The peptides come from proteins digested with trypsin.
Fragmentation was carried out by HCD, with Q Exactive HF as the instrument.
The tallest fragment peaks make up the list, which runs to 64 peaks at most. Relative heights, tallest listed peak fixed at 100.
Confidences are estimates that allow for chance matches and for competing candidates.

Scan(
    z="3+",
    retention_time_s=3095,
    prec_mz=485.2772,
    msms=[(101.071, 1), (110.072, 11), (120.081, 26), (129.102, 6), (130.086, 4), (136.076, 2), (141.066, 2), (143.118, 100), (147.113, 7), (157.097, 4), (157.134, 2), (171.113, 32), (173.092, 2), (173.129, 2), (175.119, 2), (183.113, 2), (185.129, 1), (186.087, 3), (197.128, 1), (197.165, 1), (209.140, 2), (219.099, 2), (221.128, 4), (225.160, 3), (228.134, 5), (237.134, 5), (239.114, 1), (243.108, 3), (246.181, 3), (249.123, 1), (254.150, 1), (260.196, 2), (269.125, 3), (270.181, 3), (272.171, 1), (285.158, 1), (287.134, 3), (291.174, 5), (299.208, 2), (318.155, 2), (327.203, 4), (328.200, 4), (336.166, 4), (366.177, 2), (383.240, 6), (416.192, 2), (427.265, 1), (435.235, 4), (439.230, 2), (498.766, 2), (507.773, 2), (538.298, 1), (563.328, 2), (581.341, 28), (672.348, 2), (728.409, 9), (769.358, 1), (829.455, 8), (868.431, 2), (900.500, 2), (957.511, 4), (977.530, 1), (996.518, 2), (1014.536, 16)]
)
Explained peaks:
  143.118 a_2
  171.113 b_2
  581.341 y_5
  120.081 immonium F
  1014.536 y_10
  110.072 immonium H
  728.409 y_6
  829.455 y_7
  147.113 y_1
  383.240 y_3
  129.102 y_1-18
  228.134 internal-GIG
  291.174 y_5^2
  237.134 internal-HV
  435.235 internal-PTHV
  957.511 y_9
  130.086 y_1-17
  221.128 internal-TF-28
  336.166 internal-PTH
  157.097 internal-VG
  327.203 b_4
  186.087 internal-GGA
  270.181 b_3
  287.134 internal-GGAT
  246.181 y_2
  209.140 internal-HV-28
  900.500 y_8
  507.773 y_10^2
  563.328 y_5-18
  996.518 y_10-18
  318.155 internal-PTH-18
  173.092 internal-AT
  498.766 y_10-18^2
  299.208 a_4
  239.114 internal-TH
  285.158 internal-GIGG
  249.123 internal-TF
Peptide candidates: {"GIVGIGGATFPTHVK": "99%"}
Mods: none; Calculated monoisotopic mass: 1452.8089 Da; Mass error: +0.6 ppm; Cleavages seen: 12 of 14; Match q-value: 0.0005; Precursor neutral mass: 1452.810 Da